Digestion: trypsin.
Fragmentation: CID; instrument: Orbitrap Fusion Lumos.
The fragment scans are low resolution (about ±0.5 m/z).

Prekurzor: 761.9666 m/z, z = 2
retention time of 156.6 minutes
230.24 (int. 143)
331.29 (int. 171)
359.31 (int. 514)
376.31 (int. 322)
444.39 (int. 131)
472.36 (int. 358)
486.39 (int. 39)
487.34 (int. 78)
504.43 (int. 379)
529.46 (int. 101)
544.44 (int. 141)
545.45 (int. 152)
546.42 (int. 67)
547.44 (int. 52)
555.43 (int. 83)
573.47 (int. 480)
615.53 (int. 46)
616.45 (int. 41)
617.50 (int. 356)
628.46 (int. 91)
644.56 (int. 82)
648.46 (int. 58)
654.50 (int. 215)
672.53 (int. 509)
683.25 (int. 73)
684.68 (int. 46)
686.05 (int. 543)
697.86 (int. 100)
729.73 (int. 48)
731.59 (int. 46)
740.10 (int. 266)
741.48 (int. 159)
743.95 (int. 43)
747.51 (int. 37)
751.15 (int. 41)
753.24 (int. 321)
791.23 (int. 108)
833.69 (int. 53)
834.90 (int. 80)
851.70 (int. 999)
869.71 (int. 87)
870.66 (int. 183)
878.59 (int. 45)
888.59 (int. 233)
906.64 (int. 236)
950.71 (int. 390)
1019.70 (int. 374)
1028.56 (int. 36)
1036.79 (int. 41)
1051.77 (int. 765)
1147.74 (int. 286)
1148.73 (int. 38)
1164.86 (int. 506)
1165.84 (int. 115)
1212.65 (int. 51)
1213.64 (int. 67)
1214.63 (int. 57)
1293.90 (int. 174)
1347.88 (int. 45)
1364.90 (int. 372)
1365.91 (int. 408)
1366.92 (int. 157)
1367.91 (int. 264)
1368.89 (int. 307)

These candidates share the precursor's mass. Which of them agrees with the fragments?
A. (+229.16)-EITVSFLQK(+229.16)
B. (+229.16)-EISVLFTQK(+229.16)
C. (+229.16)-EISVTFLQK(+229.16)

A: (+229.16)-EITVSFLQK(+229.16).

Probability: 99%
Labelled peaks: 376.31 y1, 504.43 y2, 617.50 y3, 851.70 y5, 950.71 y6, 1051.77 y7, 1164.86 y8, 359.31 b1, 472.36 b2, 573.47 b3, 672.53 b4, 906.64 b6, 1019.70 b7, 1147.74 b8, 486.39 y2-18, 487.34 y2-17, 747.51 y4-17, 833.69 y5-18, 555.43 b3-18, 654.50 b4-18, 741.48 b5-18, 888.59 b6-18, 331.29 a1, 444.39 a2, 545.45 a3, 644.56 a4, 731.59 a5, 878.59 a6, 753.24 precursor-18^2+, 1148.73 b8 isotope, 1165.84 y8 isotope